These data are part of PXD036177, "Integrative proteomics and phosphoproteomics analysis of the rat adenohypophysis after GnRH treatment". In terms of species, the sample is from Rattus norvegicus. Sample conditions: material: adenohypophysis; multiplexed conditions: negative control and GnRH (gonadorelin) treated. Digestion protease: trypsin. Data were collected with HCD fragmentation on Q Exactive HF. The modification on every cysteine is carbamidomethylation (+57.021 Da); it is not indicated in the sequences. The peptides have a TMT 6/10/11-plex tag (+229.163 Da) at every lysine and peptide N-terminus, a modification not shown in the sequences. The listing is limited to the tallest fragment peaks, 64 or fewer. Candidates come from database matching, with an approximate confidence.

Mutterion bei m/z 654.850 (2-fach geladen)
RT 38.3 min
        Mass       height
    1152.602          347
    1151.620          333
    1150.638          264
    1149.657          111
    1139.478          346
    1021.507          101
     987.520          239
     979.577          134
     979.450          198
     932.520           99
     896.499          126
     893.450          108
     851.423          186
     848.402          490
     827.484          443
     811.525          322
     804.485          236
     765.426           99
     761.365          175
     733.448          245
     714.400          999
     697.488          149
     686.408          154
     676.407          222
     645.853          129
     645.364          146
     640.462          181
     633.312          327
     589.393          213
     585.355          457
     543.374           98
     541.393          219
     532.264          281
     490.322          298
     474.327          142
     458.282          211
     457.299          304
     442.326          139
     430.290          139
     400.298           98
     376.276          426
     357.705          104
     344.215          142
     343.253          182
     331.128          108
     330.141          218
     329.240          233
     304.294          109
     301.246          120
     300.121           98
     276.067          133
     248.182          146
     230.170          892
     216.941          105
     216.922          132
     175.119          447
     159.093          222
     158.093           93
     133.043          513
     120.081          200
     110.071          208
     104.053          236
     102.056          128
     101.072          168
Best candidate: LDQCFQLR, 90%
Chemical formula: C54[13C]4H94N15[15N]O16S
Monoisotopic mass: 1307.6859 Da
Explained intensity: 23%
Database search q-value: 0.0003
Precursor neutral mass: 1307.685 Da
Labelled peaks: imm Q (101.072), imm F (120.081), imm C(cam) (133.043), y1-NH3+ (158.093), y1+ (175.119), intact tag (230.170), b1+ (343.253), a2+ (430.290), b2+ (458.282), prec-H2O++ (645.853), y6+ (851.423), b5+ (893.450), b6+ (1021.507)